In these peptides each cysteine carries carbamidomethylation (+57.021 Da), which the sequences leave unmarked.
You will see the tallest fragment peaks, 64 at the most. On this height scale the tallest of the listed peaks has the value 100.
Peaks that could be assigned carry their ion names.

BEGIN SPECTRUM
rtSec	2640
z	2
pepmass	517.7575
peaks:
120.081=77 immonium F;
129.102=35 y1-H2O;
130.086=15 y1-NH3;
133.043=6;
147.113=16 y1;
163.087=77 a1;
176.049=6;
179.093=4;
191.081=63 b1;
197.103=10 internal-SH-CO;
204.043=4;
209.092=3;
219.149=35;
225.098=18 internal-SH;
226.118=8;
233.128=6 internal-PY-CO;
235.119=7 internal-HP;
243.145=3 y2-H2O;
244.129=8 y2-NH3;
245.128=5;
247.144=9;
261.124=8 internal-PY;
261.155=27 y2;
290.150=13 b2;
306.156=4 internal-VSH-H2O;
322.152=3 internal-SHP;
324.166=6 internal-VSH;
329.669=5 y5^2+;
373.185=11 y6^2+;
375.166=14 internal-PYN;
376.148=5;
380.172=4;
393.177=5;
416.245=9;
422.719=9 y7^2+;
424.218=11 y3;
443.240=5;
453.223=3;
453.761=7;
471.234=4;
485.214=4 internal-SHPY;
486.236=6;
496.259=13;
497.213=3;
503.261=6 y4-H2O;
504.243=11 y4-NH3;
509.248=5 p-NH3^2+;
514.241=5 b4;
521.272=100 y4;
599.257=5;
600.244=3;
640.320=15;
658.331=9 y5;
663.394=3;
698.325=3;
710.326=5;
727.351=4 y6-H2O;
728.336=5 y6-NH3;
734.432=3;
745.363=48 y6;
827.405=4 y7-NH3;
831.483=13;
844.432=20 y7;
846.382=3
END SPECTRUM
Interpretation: [Carbamyl]-FVSHPYNK
Estimated probability: 90%
Modifications: carbamylation on the N-terminus; Chemical formula: C48H67N13O13; Mass error: +2.2 ppm; Explained intensity: 77%; Bonds covered: 7 of 7; Precursor neutral mass: 1033.500 Da

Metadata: The enzyme used for digestion was trypsin. Which instrument and fragmentation? Orbitrap Exploris 480 and HCD.